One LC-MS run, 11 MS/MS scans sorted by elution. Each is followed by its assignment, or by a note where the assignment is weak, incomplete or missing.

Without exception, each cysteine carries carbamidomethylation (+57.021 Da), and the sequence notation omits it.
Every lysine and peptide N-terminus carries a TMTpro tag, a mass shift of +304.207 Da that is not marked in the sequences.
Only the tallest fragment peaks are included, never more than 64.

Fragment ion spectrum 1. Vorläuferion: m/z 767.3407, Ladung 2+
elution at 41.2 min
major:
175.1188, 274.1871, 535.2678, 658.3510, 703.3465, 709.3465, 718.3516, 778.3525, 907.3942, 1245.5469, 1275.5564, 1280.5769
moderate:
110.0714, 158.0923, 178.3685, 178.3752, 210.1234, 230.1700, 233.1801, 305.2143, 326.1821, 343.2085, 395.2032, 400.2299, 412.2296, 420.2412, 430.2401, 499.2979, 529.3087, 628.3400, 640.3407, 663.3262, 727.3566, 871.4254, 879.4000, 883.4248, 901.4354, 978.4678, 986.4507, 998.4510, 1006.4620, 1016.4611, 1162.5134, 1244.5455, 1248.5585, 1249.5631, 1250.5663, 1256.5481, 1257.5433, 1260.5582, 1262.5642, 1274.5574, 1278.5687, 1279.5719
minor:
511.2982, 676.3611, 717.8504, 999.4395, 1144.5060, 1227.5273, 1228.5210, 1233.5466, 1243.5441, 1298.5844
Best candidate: DDQDEVSS[+79.9663]VR
Confidence: fairly high
Fragment assignments:
158.0923: y1-NH3
175.1188: y1
274.1871: y2
305.2143: whole tag
343.2085: y3-H3PO4
420.2412: b1
430.2401: y4-H3PO4
529.3087: y5-H3PO4
535.2678: b2
658.3510: y6-H3PO4
663.3262: b3
718.3516: precursor-H3PO4++
778.3525: b4
879.4000: a5
901.4354: y8-H3PO4
907.3942: b5
978.4678: a6
1006.4620: b6
1016.4611: y9-H3PO4
1162.5134: b8-H3PO4

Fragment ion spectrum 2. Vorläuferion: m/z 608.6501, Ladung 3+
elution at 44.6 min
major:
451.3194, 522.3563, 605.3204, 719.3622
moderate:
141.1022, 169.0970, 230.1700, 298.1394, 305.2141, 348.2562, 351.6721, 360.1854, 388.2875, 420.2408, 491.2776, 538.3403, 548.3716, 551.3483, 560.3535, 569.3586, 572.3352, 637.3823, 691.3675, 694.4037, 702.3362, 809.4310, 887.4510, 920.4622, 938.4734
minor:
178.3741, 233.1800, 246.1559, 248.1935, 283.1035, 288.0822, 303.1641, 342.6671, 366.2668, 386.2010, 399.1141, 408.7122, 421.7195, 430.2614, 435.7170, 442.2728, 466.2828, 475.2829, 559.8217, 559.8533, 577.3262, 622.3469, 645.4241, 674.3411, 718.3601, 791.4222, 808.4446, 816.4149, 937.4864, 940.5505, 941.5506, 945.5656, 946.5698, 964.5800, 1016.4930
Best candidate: DANNPAENGDAK
Confidence: high
Fragment assignments:
141.1022: int(PA-CO)
169.0970: int(PA)
298.1394: int(PAE)
305.2141: whole tag
420.2408: b1
451.3194: y1
491.2776: b2
522.3563: y2
577.3262: a3
605.3204: b3
637.3823: y3
691.3675: a4
694.4037: y4
702.3362: b4-NH3
719.3622: b4
791.4222: y5-NH3
808.4446: y5
816.4149: b5
887.4510: b6
920.4622: y6-NH3
937.4864: y6
1016.4930: b7

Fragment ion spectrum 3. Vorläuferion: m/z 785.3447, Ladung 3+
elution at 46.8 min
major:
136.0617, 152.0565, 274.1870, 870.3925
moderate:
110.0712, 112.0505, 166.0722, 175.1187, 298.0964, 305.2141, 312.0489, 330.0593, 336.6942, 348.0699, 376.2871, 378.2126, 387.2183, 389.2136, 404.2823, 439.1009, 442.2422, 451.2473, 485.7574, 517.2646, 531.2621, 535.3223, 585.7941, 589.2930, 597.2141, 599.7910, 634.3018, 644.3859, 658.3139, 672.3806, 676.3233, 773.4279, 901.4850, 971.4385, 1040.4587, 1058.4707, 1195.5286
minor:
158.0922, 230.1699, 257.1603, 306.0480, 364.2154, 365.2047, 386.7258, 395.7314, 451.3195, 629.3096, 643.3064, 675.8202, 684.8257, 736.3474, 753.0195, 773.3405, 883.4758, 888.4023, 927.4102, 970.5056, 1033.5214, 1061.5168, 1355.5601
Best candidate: VMHTQCHST[+79.9663]PDSAEDVR
Confidence: medium
Other possibilities: VMHTQCHSTPDS[+79.9663]AEDVR (very low)
Fragment assignments, assuming the first:
110.0712: imm. H
158.0922: y1-NH3
175.1187: y1
257.1603: y2-NH3
274.1870: y2
298.0964: int(CH)
305.2141: whole tag
336.6942: b3++
376.2871: a1
378.2126: b4-H2O++
387.2183: b4++
389.2136: y3
404.2823: b1
442.2422: b5-H2O++
451.2473: b5++
531.2621: b6++
535.3223: b2
589.2930: y5
599.7910: b7++
634.3018: b8-H2O++
643.3064: b8++
644.3859: a3
658.3139: y6-H2O
672.3806: b3
676.3233: y6
684.8257: b9-H3PO4++
773.3405: y7-H2O
773.4279: b4
870.3925: y8-H2O
883.4758: b5-H2O
888.4023: y8
901.4850: b5
971.4385: y9-H3PO4
1033.5214: a6
1058.4707: y10-H3PO4
1061.5168: b6
1195.5286: y11-H3PO4
1355.5601: y12-H3PO4

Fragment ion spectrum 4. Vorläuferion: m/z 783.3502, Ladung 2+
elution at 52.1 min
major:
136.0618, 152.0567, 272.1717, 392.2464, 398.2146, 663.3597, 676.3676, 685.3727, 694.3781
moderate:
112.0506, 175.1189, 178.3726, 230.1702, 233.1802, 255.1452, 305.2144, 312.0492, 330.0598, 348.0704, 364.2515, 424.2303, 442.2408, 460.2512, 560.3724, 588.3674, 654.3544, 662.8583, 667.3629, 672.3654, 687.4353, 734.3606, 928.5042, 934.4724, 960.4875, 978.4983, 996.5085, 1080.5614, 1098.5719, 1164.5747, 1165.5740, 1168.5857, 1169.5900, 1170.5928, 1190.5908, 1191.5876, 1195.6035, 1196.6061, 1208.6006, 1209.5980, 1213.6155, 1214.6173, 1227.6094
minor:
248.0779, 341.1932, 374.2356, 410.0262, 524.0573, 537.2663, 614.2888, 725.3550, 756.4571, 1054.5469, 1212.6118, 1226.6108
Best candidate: SPVVS[+79.9663]GDTS[+79.9663]PR
Confidence: high
Fragment assignments:
175.1189: y1
255.1452: y2-NH3
272.1717: y2
305.2144: whole tag
341.1932: y3-H3PO4
364.2515: a1
392.2464: b1
442.2408: y4-H3PO4
560.3724: a3
588.3674: b3
614.2888: y6-H3PO4
687.4353: b4
734.3606: precursor-H3PO4++
756.4571: b5-H3PO4
928.5042: b7-H3PO4

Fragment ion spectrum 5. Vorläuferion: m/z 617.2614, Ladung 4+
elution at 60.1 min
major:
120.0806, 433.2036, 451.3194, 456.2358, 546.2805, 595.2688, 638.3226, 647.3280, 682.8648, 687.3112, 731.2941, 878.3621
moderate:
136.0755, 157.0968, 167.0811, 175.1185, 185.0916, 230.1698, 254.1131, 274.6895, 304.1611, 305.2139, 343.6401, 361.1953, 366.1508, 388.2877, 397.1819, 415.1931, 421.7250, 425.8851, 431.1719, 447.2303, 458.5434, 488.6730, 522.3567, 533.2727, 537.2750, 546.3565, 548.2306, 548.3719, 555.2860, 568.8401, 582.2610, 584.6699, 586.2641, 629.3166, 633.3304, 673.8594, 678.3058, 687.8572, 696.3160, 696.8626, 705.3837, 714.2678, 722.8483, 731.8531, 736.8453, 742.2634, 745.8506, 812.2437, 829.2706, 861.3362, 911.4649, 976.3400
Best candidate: ERDHS[+79.9663]PTPSVFNS[+79.9663]DEER
Confidence: high
Fragment assignments:
120.0806: imm. F
157.0968: int(PS-CO)
167.0811: int(PS-H2O)
175.1185: y1
185.0916: int(PS)
304.1611: y2
305.2139: whole tag
366.1508: y6-H3PO4++
415.1931: y3-H2O
421.7250: b4++
433.2036: y3
456.2358: b5-H3PO4++
488.6730: y7++
548.2306: y4
555.2860: b7-H3PO4++
595.2688: b7-H2O++
647.3280: b9-H3PO4++
687.3112: b9-H2O++
696.3160: b9++
696.8626: b10-H3PO4++
705.3837: b3
731.2941: y6-H3PO4
736.8453: b10-H2O++
745.8506: b10++
812.2437: y6-NH3
829.2706: y6
878.3621: y7-H3PO4
911.4649: b5-H3PO4
976.3400: y7

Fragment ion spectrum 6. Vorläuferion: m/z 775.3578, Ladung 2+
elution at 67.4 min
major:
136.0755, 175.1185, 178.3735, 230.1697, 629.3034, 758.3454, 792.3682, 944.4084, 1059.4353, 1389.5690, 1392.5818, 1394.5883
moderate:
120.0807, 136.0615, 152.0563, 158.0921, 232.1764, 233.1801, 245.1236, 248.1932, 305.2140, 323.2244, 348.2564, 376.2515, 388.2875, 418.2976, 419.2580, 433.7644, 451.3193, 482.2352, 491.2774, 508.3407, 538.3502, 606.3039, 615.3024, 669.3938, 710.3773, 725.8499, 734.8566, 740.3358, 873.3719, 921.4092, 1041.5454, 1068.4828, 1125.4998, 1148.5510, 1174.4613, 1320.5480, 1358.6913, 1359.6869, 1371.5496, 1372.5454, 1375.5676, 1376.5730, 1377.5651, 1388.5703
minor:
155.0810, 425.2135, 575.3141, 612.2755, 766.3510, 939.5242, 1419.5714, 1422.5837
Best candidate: ADDADEFGYSR
Confidence: high
Fragment assignments:
120.0807: imm. F
136.0755: imm. Y
158.0921: y1-NH3
175.1185: y1
245.1236: y2-NH3
305.2140: whole tag
348.2564: a1
376.2515: b1
425.2135: y3
482.2352: y4
491.2774: b2
606.3039: b3
612.2755: y5-NH3
629.3034: y5
740.3358: y6-H2O
758.3454: y6
766.3510: precursor-H2O++
792.3682: b5
873.3719: y7
921.4092: b6
944.4084: y8
1059.4353: y9
1068.4828: b7
1125.4998: b8
1174.4613: y10

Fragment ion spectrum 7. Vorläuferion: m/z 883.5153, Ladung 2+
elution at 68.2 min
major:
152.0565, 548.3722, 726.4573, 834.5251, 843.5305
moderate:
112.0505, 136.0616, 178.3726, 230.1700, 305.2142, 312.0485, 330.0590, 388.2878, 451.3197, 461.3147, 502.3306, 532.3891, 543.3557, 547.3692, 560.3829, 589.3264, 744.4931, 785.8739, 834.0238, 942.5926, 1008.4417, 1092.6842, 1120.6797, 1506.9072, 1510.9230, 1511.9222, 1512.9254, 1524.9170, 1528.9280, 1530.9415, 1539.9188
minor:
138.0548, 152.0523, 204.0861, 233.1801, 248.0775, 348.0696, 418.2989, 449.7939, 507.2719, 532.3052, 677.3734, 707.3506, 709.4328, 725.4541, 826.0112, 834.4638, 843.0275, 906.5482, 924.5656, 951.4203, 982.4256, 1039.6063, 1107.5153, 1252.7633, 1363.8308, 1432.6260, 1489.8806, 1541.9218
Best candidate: RVPS[+79.9663]PTPVPK
Confidence: high
Fragment assignments:
305.2142: whole tag
451.3197: y1
461.3147: b1
532.3891: a2
543.3557: b2-NH3
548.3722: y2
560.3829: b2
726.4573: b4-H3PO4
744.4931: y4
834.5251: precursor-H3PO4++
924.5656: b6-H3PO4
942.5926: y6
1120.6797: b8-H3PO4

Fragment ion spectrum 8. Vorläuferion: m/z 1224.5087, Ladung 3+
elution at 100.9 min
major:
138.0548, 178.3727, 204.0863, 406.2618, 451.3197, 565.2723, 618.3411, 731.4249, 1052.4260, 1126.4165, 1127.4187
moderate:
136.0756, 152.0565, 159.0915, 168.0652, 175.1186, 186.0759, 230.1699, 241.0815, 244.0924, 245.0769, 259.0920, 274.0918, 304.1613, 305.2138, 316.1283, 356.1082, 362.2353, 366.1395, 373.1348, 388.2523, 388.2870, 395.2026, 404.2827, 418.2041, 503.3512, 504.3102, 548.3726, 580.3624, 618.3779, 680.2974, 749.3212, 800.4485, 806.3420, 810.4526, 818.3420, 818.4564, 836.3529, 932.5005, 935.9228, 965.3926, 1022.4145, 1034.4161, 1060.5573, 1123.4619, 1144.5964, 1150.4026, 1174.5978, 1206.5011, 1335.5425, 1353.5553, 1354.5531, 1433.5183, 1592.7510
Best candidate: TPDLSNQNSSDQANEEWETASESS[+79.9663]DFNER
Confidence: fairly high
Fragment assignments:
159.0915: imm. W
175.1186: y1
241.0815: int(EE-H2O)
244.0924: int(DQ)
259.0920: int(EE)
304.1613: y2
305.2138: whole tag
316.1283: int(EW)
373.1348: int(NEE)
406.2618: b1
418.2041: y3
565.2723: y4
618.3411: b3
680.2974: y5
731.4249: b4
749.3212: y6-H3PO4
800.4485: b5-H2O
818.4564: b5
836.3529: y7-H3PO4
932.5005: b6
965.3926: y8-H3PO4
1052.4260: y9-H3PO4
1060.5573: b7
1123.4619: y10-H3PO4
1150.4026: y9
1174.5978: b8
1353.5553: y12-H3PO4
1354.5531: y12-H3PO4 isotope
1433.5183: y12-H2O

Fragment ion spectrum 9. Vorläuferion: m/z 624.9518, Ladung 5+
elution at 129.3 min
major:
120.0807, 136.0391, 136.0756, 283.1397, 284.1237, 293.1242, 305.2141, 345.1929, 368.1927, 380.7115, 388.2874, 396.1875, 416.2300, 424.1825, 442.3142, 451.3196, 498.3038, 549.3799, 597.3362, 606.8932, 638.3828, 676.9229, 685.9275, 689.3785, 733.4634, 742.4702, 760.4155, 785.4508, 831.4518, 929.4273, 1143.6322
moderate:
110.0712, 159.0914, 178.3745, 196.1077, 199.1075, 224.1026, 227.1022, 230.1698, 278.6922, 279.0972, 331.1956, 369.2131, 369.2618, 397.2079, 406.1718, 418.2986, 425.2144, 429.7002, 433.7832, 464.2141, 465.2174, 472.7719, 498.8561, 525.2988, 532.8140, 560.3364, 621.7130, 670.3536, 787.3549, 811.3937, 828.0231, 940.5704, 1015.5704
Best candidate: S[+79.9663]VSEAALAQPEGLLGTDTLKK
Confidence: low
Other possibilities: SVS[+79.9663]EAALAQPEGLLGTDTLKK (low)
Fragment assignments, assuming the first:
284.1237: int(PEG)
305.2141: whole tag
397.2079: int(PEGL)
442.3142: y2++
451.3196: y1
498.8561: y3++
549.3799: y4++
560.3364: b3-H3PO4
606.8932: y5++
676.9229: y7-H2O++
685.9275: y7++
689.3785: b4-H3PO4
733.4634: y8-H2O++
742.4702: y8++
760.4155: b5-H3PO4
787.3549: b4
831.4518: b6-H3PO4
929.4273: b6
940.5704: y12++
1015.5704: b8-H3PO4
1143.6322: b9-H3PO4

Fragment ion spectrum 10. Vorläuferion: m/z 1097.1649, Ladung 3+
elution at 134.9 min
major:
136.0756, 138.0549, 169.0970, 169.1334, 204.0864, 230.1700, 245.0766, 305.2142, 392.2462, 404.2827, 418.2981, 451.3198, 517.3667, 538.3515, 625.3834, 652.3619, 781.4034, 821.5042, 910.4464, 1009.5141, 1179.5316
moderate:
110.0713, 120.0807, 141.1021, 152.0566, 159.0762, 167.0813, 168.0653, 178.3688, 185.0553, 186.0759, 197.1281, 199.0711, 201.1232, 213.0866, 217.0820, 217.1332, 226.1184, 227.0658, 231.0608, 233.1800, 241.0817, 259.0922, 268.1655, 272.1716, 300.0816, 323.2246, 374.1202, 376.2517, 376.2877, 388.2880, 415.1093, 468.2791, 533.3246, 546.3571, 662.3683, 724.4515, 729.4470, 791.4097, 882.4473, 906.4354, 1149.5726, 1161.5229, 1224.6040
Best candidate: VEEEDTGDPFGFDSDDES[+79.9663]LPVSSK
Confidence: low
Other possibilities: VEEEDTGDPFGFDS[+79.9663]DDESLPVSSK (very low)
Fragment assignments, assuming the first:
120.0807: imm. F
305.2142: whole tag
374.1202: int(EED)
376.2877: a1
404.2827: b1
451.3198: y1
533.3246: b2
538.3515: y2
625.3834: y3
662.3683: b3
724.4515: y4
791.4097: b4
821.5042: y5
906.4354: b5
1161.5229: b8-H2O
1179.5316: b8

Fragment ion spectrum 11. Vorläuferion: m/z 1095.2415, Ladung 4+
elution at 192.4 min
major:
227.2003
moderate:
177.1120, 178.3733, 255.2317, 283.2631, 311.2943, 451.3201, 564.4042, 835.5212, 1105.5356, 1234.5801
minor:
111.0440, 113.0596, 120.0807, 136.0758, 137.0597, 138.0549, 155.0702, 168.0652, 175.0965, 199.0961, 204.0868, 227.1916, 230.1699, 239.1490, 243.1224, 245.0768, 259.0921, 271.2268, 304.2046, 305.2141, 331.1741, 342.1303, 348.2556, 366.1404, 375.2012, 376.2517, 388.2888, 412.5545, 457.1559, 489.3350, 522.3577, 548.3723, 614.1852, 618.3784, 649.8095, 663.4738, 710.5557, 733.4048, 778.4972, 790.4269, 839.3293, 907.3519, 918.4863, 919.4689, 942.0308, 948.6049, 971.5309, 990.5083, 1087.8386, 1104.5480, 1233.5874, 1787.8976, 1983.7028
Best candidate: ALENGEADEPS[+79.9663]FSDPEDFVDDVS[+79.9663]EEELLGDVLK
Confidence: very low
Other possibilities: ALENGEADEPS[+79.9663]FS[+79.9663]DPEDFVDDVSEEELLGDVLK (very low); ALENGEADEPSFS[+79.9663]DPEDFVDDVS[+79.9663]EEELLGDVLK (very low)
Fragment assignments, assuming the first:
120.0807: imm. F
305.2141: whole tag
348.2556: a1
376.2517: b1
451.3201: y1
489.3350: b2
564.4042: y2
618.3784: b3
663.4738: y3
778.4972: y4
835.5212: y5
918.4863: b6
948.6049: y6
1104.5480: b8
1233.5874: b9

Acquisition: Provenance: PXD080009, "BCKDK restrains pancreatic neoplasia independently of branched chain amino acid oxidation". The sample is from Mus musculus. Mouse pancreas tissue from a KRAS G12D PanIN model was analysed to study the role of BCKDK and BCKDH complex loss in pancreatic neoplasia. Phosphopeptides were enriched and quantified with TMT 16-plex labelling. Experimental condition: material: pancreas tissue; extract: phosphopeptide enrichment (Fe-NTA). Proteolytic enzyme: trypsin. Spectra from Orbitrap Fusion Lumos, fragmentation method HCD.